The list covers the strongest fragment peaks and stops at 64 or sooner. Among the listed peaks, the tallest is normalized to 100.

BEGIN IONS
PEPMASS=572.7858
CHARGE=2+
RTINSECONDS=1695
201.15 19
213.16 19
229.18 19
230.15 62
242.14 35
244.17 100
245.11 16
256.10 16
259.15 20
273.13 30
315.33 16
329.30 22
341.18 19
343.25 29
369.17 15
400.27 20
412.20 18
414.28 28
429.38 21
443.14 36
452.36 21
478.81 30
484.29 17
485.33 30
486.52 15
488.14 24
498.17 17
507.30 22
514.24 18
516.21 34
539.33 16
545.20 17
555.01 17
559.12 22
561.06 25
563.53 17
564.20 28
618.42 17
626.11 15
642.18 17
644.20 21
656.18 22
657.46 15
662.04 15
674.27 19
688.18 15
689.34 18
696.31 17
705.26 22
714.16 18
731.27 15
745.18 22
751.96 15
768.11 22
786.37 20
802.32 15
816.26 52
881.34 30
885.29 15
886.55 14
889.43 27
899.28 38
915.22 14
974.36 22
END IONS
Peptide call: DQGPM(+15.99)VSAPVK - 90%
Formula: C48H81N13O17S | Theoretical neutral mass: 1143.5594 Da | Explained intensity: 24% | Cleavages seen: 6 of 10 | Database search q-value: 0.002 | Source protein: Microtubule-associated protein 6 (MAP6, Q96JE9) | Residues: 594-604 | Taxon: Homo sapiens | Neutral mass: 1143.557 Da | Stretches of unproven order: D1-Q2, G3-M5, V10-K11
Annotated peaks:
- 229.18: y2-NH3+
- 244.17: b2+
- 273.13: a3+
- 343.25: y3+
- 414.28: y4+
- 484.29: y5-NH3+
- 545.20: b5+
- 644.20: b6+
- 731.27: b7+
- 802.32: b8+
- 881.34: b9-H2O+
- 899.28: b9+

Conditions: In terms of species, the sample is from Homo sapiens. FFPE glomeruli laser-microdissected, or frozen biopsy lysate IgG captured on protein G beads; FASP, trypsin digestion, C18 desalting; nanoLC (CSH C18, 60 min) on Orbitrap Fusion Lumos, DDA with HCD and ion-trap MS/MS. Digest: trypsin. Which instrument? Orbitrap Fusion Lumos. Fragments were measured at unit resolution, so match them within 0.5 m/z.